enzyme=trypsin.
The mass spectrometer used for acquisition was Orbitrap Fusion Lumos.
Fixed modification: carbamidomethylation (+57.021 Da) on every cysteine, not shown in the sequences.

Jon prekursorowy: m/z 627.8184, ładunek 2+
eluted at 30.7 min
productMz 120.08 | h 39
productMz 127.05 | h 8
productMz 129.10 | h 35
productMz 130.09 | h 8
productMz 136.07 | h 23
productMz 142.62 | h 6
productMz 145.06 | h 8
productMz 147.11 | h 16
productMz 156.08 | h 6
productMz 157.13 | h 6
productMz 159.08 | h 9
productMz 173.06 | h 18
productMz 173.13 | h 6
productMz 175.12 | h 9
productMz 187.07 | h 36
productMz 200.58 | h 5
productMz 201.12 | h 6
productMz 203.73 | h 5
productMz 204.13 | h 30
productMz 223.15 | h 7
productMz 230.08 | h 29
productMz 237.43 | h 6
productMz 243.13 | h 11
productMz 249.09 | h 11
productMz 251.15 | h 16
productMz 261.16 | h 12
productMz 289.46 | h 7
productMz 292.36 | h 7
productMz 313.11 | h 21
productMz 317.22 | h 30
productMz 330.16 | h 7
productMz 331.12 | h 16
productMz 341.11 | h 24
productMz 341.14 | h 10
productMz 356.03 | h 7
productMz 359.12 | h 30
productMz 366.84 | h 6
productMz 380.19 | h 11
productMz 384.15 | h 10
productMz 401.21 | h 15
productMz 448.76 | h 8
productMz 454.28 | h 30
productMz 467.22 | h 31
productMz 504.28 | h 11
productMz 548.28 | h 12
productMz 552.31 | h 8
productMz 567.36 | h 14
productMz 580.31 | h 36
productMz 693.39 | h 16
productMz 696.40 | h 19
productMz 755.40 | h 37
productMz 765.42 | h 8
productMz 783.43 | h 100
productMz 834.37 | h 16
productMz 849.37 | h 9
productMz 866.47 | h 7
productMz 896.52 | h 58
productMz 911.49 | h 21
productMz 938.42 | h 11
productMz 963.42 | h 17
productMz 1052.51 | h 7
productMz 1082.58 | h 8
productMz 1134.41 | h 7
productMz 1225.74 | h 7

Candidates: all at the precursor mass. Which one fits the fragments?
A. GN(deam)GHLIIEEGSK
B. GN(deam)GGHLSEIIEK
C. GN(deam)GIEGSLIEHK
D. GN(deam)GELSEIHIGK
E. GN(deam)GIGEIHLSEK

Option D, GN(deam)GELSEIHIGK.

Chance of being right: 98%
Identified fragments: y1-18 = 129.10 | y1-17 = 130.09 | a2 = 145.06 | y1 = 147.11 | internal GE-28 = 159.08 | b2 = 173.06 | internal LS-28 = 173.13 | internal GE = 187.07 | internal LS = 201.12 | y2 = 204.13 | internal IH-28 = 223.15 | b3 = 230.08 | internal EL = 243.13 | internal IH = 251.15 | y3 = 317.22 | internal ELS = 330.16 | a4 = 331.12 | b4-18 = 341.11 | b4 = 359.12 | internal EIH = 380.19 | y8(2+) = 448.76 | y4 = 454.28 | internal SEIH = 467.22 | y9-18(2+) = 504.28 | y5 = 567.36 | y6 = 696.40 | y7-18 = 765.42 | y7 = 783.43 | y8 = 896.52 | b9 = 938.42 | y10 = 1082.58